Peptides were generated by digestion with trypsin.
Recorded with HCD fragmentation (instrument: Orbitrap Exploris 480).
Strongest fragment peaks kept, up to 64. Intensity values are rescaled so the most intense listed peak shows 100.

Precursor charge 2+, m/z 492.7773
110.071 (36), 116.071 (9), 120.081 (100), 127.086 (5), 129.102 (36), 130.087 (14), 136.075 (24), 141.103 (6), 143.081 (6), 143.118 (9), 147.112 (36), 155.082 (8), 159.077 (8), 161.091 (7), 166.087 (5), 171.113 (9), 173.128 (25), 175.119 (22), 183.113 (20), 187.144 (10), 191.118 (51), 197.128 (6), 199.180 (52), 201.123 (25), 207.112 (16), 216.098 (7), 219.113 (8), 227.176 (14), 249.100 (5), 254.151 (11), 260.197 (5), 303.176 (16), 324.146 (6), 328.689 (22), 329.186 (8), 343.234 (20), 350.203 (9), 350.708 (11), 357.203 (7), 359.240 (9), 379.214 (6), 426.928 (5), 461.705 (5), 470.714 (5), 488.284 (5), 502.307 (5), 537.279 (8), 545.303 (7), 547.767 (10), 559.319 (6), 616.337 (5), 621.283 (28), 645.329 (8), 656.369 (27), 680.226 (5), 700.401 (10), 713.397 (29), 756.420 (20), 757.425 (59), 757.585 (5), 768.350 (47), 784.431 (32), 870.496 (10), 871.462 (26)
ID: LSAGPAEALR, almost certain
Mods: none | Elemental formula: C42H73N13O14 | Precursor error: +0.1 ppm | Matched intensity: 25% | Bonds covered: 8 of 9 | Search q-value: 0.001 | Neutral mass: 983.540 Da | Residues the ladder does not order: A8-L9
Fragment assignments:
110.071 36 n/a
116.071 9 n/a
120.081 100 n/a
127.086 5 n/a
129.102 36 n/a
130.087 14 n/a
136.075 24 n/a
141.103 6 n/a
143.081 6 n/a
143.118 9 n/a
147.112 36 n/a
155.082 8 n/a
159.077 8 n/a
161.091 7 n/a
166.087 5 n/a
171.113 9 n/a
173.128 25 a2
175.119 22 y1
183.113 20 b2-H2O
187.144 10 n/a
191.118 51 n/a
197.128 6 n/a
199.180 52 n/a
201.123 25 b2
207.112 16 n/a
216.098 7 internal-SAG
219.113 8 n/a
227.176 14 n/a
249.100 5 n/a
254.151 11 b3-H2O
260.197 5 n/a
303.176 16 n/a
324.146 6 n/a
328.689 22 y6 2+
329.186 8 n/a
343.234 20 n/a
350.203 9 n/a
350.708 11 n/a
357.203 7 y7 2+
359.240 9 y3
379.214 6 n/a
426.928 5 n/a
461.705 5 n/a
470.714 5 n/a
488.284 5 y4
502.307 5 n/a
537.279 8 n/a
545.303 7 n/a
547.767 10 n/a
559.319 6 y5
616.337 5 n/a
621.283 28 n/a
645.329 8 n/a
656.369 27 y6
680.226 5 n/a
700.401 10 n/a
713.397 29 y7
756.420 20 n/a
757.425 59 n/a
757.585 5 n/a
768.350 47 n/a
784.431 32 y8
870.496 10 n/a
871.462 26 y9